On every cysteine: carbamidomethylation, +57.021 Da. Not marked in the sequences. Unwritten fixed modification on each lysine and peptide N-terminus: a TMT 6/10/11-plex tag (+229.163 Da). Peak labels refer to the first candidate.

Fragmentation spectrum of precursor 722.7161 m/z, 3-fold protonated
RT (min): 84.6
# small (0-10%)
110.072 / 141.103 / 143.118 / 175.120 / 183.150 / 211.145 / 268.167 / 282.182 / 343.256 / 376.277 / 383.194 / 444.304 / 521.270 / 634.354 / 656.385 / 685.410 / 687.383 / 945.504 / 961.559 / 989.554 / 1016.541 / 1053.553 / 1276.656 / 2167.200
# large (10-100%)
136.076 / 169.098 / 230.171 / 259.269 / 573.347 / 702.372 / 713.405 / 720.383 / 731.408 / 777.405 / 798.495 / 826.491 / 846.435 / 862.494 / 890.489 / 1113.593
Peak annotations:
175.120,y1 +R
521.270,y5
634.354,y6 +L
731.408,y7 +P
846.435,y8 +D
945.504,y9 +V
1016.541,y10 +A
1113.593,y11 +P
1276.656,y12 +Y
343.256,b1 +L
444.304,b2 +T
573.347,b3 +E
720.383,b4 +M(+15.99)
777.405,b5 +G
890.489,b6 +I
1053.553,b7 +Y
656.385,b4-CH4SO
702.372,b4-H2O
713.405,b5-CH4SO
826.491,b6-CH4SO
989.554,b7-CH4SO
862.494,a6
141.103,internal PA-CO
169.098,internal PA
183.150,internal PL-CO
211.145,internal PL
268.167,internal PAV
282.182,internal PLA
383.194,internal PAVD
136.076,Imm-Y
230.171,cleaved tag
Sequence: LTEM(+15.99)GIYPAVDPLASTSR
Assignment confidence: secure
Theoretical neutral mass: 2165.1241 Da
Precursor mass error: +1.1 ppm
Bonds covered: 14 of 17
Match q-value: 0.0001
Species: Bacillus subtilis
Stretches of unproven order: A14-S17

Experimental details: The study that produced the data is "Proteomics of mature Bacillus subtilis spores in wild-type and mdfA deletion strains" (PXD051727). The sample originates from Bacillus subtilis PY79. Sample conditions: strain: PY79; material: mature spores; extract: high pH reversed-phase peptide fraction; fraction: 3. Peptides were produced with trypsin as the protease. Instrument used: Orbitrap Fusion.